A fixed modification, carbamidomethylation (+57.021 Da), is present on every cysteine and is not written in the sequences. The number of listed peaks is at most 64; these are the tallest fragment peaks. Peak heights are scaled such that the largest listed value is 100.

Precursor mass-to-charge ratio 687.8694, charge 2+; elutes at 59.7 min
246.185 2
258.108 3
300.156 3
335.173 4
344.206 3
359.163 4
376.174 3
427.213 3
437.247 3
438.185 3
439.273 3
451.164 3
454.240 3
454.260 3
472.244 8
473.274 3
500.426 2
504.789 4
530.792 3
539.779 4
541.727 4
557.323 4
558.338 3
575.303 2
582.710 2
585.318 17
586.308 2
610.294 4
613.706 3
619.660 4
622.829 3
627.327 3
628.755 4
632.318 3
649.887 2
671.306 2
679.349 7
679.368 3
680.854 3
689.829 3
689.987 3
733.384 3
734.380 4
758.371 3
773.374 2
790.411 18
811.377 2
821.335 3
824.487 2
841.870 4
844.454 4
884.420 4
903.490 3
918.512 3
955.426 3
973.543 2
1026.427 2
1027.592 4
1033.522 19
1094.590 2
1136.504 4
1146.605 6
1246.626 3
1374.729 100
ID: KDDLIGPIFNDK
Reliability: probable, 90%
Other possibilities: none
Modifications: none
Matched intensity: 49%
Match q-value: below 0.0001
Residues the ladder does not order: P7-K12
Identified fragments: 733.38 is y6, 790.41 is y7, 903.49 is y8, 1246.63 is y11, 359.16 is b3, 472.24 is b4, 585.32 is b5, 773.37 is y7-NH3, 557.32 is a5, 679.35 is precursor-NH3++, 1374.73 is precursor

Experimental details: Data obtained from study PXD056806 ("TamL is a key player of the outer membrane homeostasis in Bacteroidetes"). The sample comes from Flavobacterium johnsoniae. Sample conditions: medium: CYE medium. Cleaved with trypsin. The instrument used was timsTOF Pro.